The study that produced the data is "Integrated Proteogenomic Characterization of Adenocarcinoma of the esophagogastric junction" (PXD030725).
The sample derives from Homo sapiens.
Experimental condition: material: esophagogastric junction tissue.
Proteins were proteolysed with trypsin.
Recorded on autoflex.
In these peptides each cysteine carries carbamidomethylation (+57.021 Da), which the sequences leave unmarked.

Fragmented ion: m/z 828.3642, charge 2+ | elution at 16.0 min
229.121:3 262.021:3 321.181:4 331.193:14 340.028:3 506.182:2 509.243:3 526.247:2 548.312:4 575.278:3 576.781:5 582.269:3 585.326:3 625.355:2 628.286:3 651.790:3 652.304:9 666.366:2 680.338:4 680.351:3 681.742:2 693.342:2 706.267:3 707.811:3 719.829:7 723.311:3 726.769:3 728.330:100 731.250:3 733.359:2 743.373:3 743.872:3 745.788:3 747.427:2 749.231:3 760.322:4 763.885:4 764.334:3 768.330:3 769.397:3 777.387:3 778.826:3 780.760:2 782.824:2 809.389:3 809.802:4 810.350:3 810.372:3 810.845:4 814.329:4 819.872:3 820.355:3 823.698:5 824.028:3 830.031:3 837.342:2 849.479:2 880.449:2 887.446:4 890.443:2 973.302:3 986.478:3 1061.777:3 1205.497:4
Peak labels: -
Suggested sequence: unassigned